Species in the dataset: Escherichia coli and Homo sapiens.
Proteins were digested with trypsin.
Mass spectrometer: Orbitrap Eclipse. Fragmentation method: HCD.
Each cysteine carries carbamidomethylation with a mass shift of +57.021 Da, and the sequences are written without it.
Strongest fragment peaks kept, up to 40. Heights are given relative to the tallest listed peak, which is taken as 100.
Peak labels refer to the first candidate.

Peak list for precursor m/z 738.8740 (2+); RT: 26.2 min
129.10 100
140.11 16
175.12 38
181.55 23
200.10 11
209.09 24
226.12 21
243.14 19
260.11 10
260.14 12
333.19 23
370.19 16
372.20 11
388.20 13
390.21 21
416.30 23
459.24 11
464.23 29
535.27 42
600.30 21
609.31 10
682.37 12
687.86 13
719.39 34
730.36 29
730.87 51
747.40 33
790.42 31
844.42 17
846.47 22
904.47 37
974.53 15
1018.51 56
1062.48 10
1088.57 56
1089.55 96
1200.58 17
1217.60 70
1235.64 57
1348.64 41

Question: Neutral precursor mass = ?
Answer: From (m/z − 1.00728) × 2 we get 1475.733 Da.

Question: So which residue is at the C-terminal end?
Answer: Arginine [R].

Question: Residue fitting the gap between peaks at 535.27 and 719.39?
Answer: The difference is 184.12, which corresponds to lysine (K) with propionylation, residue mass 184.12.

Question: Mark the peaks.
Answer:
* 175.12 = y1
* 200.10 = int(QA)
* 260.11 = int(MQ)
* 260.14 = b2
* 333.19 = y3
* 370.19 = b3-H2O
* 388.20 = b3
* 459.24 = b4
* 464.23 = y4
* 535.27 = y5
* 600.30 = y11-H2O^2
* 609.31 = y11^2
* 719.39 = y6
* 730.36 = precursor-NH3^2
* 790.42 = y7
* 904.47 = y8
* 1018.51 = y9
* 1089.55 = y10
* 1200.58 = y11-NH3
* 1217.60 = y11
* 1348.64 = y12

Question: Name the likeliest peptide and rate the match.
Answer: KMQANNAK[+56.0262]AMSAR
Probability correct: 90%
Also possible: -

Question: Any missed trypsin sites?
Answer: Uncut after K1; total 1.

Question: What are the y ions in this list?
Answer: y1, y3, y4, y5, y6, y7, y8, y9, y10, y11 and y12.

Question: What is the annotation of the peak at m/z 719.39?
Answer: The ion observed at m/z 719.39 is y6. It represents the last 6 residues (KAMSAR), charge 1+.

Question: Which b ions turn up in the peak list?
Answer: b2, b3 and b4.